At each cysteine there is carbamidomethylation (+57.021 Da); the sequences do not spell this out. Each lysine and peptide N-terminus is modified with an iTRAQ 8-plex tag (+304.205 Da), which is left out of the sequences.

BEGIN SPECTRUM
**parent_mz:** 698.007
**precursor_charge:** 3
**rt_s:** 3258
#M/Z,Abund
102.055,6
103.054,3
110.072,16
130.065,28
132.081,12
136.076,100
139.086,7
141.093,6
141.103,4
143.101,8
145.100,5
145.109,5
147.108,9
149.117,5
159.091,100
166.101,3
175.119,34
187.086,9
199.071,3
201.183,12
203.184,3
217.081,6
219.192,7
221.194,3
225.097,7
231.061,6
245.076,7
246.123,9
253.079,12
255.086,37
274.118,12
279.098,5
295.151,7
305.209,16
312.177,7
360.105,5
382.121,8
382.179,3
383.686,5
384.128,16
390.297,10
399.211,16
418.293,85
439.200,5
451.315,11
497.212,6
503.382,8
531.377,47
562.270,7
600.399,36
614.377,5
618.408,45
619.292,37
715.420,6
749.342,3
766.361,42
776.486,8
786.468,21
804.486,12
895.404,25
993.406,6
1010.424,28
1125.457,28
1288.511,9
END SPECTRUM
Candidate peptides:
* LISWYDN[+0.9840]EFGYSHR, probability 0.99
Chemical formula: C90[13C]7H134N23[15N]O28; Calculated mass: 2091.0005 Da; Matched intensity: 78%; Backbone bonds with an ion: 13 of 13; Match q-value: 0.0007; Neutral mass: 2090.999 Da; Residues the ladder does not order: none
Fragment ions:
m/z 175.119: y(1)
m/z 312.177: y(2)
m/z 399.211: y(3)
m/z 562.270: y(4)
m/z 619.292: y(5)
m/z 766.361: y(6)
m/z 383.686: y(6)++
m/z 895.404: y(7)
m/z 1010.424: y(8)
m/z 1125.457: y(9)
m/z 1288.511: y(10)
m/z 418.293: b(1)
m/z 531.377: b(2)
m/z 618.408: b(3)
m/z 804.486: b(4)
m/z 295.151: y(2)-NH3
m/z 382.179: y(3)-NH3
m/z 749.342: y(6)-NH3
m/z 439.200: y(7)-H2O++
m/z 993.406: y(8)-NH3
m/z 497.212: y(8)-NH3++
m/z 600.399: b(3)-H2O
m/z 786.468: b(4)-H2O
m/z 390.297: a(1)
m/z 503.382: a(2)
m/z 217.081: N[+0.9840]E-CO internal
m/z 225.097: SH internal
m/z 231.061: DN[+0.9840] internal
m/z 245.076: N[+0.9840]E internal
m/z 246.123: SW-CO internal
m/z 274.118: SW internal
m/z 279.098: YD internal
m/z 360.105: DN[+0.9840]E internal
m/z 102.055: immonium E
m/z 110.072: immonium H
m/z 136.076: immonium Y
m/z 159.091: immonium W
m/z 305.209: cleaved tag

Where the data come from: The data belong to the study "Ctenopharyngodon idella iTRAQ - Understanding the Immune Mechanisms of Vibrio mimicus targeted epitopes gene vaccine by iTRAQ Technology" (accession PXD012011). Sample: Ctenopharyngodon idella. Proteolysis: trypsin. Tandem mass spectra were obtained on Q Exactive.